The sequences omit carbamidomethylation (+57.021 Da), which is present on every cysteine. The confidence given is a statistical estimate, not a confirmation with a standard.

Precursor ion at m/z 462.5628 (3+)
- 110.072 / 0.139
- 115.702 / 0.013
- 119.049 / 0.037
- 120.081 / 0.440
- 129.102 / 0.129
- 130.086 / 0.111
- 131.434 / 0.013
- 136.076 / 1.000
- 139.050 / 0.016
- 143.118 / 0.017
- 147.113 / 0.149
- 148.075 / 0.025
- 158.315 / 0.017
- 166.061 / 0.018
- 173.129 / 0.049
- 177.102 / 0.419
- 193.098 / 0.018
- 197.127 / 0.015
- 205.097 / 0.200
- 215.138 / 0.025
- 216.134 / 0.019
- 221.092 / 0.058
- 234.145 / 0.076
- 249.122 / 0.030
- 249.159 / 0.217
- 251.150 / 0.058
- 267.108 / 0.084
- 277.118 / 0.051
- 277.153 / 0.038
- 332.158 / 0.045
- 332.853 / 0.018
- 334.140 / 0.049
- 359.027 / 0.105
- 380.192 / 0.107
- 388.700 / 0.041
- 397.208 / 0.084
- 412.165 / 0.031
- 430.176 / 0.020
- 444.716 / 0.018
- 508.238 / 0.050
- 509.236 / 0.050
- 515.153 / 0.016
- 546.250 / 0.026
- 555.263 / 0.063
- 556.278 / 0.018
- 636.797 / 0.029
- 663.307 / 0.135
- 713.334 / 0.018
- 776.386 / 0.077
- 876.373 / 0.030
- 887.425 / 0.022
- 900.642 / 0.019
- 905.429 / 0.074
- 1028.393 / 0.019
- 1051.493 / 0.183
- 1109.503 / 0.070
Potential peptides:
1. IYGFELHEYSK - 0.99
Elemental formula: C66H92N14O19 | Mass error: +0.2 ppm | Intensity explained: 83% | Cleavages seen: 8 of 10 | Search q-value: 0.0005 | Measured neutral mass: 1384.667 Da | Residues the ladder does not order: G3-F4, H7-E8
Ions assigned:
- 110.072 / 0.139 <H immonium>
- 115.702 / 0.013 <?>
- 119.049 / 0.037 <?>
- 120.081 / 0.440 <F immonium>
- 129.102 / 0.129 <y1-H2O>
- 130.086 / 0.111 <y1-NH3>
- 131.434 / 0.013 <?>
- 136.076 / 1.000 <Y immonium>
- 139.050 / 0.016 <?>
- 143.118 / 0.017 <?>
- 147.113 / 0.149 <y1>
- 148.075 / 0.025 <?>
- 158.315 / 0.017 <?>
- 166.061 / 0.018 <?>
- 173.129 / 0.049 <?>
- 177.102 / 0.419 <internal GF-CO>
- 193.098 / 0.018 <internal YG-CO>
- 197.127 / 0.015 <?>
- 205.097 / 0.200 <internal GF>
- 215.138 / 0.025 <?>
- 216.134 / 0.019 <y2-H2O>
- 221.092 / 0.058 <internal YG>
- 234.145 / 0.076 <y2>
- 249.122 / 0.030 <internal FE-CO>
- 249.159 / 0.217 <a2>
- 251.150 / 0.058 <internal LH>
- 267.108 / 0.084 <internal HE>
- 277.118 / 0.051 <internal FE>
- 277.153 / 0.038 <b2>
- 332.158 / 0.045 <y5++>
- 332.853 / 0.018 <?>
- 334.140 / 0.049 <internal GFE>
- 359.027 / 0.105 <?>
- 380.192 / 0.107 <y6-NH3++>
- 388.700 / 0.041 <y6++>
- 397.208 / 0.084 <y3>
- 412.165 / 0.031 <?>
- 430.176 / 0.020 <?>
- 444.716 / 0.018 <y7-NH3++>
- 508.238 / 0.050 <y4-H2O>
- 509.236 / 0.050 <internal ELHE>
- 515.153 / 0.016 <?>
- 546.250 / 0.026 <?>
- 555.263 / 0.063 <y9++>
- 556.278 / 0.018 <?>
- 636.797 / 0.029 <y10++>
- 663.307 / 0.135 <y5>
- 713.334 / 0.018 <?>
- 776.386 / 0.077 <y6>
- 876.373 / 0.030 <?>
- 887.425 / 0.022 <y7-H2O>
- 900.642 / 0.019 <?>
- 905.429 / 0.074 <y7>
- 1028.393 / 0.019 <?>
- 1051.493 / 0.183 <?>
- 1109.503 / 0.070 <?>

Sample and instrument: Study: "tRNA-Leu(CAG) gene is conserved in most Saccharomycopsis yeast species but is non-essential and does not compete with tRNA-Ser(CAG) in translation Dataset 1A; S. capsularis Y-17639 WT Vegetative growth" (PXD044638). The sample was sourced from Saccharomycopsis capsularis. Proteins were subjected to digestion with trypsin. The peptides were measured on Q Exactive. Peaks come from MaxQuant's processed lists, in which most multiply charged fragments are given as 1+.